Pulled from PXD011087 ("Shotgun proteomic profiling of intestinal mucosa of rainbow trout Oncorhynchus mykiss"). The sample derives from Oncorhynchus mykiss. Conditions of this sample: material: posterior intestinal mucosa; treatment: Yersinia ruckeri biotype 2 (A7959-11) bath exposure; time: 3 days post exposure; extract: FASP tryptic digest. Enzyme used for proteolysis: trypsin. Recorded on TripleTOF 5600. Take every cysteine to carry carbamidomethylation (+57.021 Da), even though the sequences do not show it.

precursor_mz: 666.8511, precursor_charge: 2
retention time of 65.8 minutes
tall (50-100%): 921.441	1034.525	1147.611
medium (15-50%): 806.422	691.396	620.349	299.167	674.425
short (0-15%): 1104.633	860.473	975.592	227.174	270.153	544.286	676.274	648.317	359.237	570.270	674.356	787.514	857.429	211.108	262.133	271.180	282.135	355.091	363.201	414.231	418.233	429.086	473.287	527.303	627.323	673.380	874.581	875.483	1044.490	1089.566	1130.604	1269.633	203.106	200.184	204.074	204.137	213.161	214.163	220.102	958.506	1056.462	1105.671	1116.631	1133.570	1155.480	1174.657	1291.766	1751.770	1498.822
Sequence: GQLIDDAFNLAR
Conf.: very high
Competing matches: none
Mods: none | Formula: C58H93N17O19 | Precursor error: +3.2 ppm | Intensity explained: 55% | Order not fixed by the main ion series: G1-Q2, L10-R12
Fragment ions: 359.237 y3, 473.287 y4, 620.349 y5, 691.396 y6, 806.422 y7, 921.441 y8, 1034.525 y9, 1147.611 y10, 299.167 b3, 674.356 y6-NH3, 1130.604 y10-NH3, 271.180 a3, 227.174 internal-LI